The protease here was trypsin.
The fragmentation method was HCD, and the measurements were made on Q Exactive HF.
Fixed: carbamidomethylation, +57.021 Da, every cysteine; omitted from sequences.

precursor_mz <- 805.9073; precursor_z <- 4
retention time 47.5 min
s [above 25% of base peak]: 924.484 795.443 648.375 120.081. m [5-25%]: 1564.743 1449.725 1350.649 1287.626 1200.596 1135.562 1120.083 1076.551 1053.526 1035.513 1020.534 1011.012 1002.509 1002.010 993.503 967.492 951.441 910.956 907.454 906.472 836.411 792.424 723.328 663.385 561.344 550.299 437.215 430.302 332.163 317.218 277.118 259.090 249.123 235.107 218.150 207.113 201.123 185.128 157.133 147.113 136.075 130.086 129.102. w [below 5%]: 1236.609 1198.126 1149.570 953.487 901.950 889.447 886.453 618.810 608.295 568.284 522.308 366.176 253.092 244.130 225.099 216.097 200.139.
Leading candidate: AIN(deam)HILEDLDTNVDKQLSFEEFSMLVAK, probability 0.95
Molecular formula: C143H226N34O48S | Precursor mass error: -0.3 ppm | Cleavages seen: 24 of 27 | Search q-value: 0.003 | Residues the ladder does not order: A1-I2, N3-H4, K15-Q16
Annotation: 147.113 [y1]; 218.150 [y2]; 317.218 [y3]; 430.302 [y4]; 561.344 [y5]; 648.375 [y6]; 795.443 [y7]; 924.484 [y8]; 1053.526 [y9]; 1200.596 [y10]; 1287.626 [y11]; 886.453 [y15++]; 185.128 [b2]; 437.215 [b4]; 550.299 [b5]; 663.385 [b6]; 792.424 [b7]; 907.454 [b8]; 1020.534 [b9]; 1135.562 [b10]; 568.284 [b10++]; 1236.609 [b11]; 618.810 [b11++]; 1350.649 [b12]; 1449.725 [b13]; 1564.743 [b14]; 910.956 [b16++]; 967.492 [b17++]; 1011.012 [b18++]; 129.102 [y1-H2O]; 130.086 [y1-NH3]; 200.139 [y2-H2O]; 201.123 [y2-NH3]; 906.472 [y8-H2O]; 1035.513 [y9-H2O]; 889.447 [b8-H2O]; 901.950 [b16-H2O++]; 1002.010 [b18-H2O++]; 157.133 [a2]; 207.113 [internal-SF-CO]; 216.097 [internal-TN]; 225.099 [internal-N(deam)H-CO]; 235.107 [internal-SF]; 244.130 [internal-DK]; 249.123 [internal-FE-CO]; 253.092 [internal-N(deam)H]; 259.090 [internal-EE]; 277.118 [internal-FE]; 332.163 [internal-SML]; 366.176 [internal-IN(deam)H]; 120.081 [Imm-F]; 1002.509 [b18-H2O++ M+1]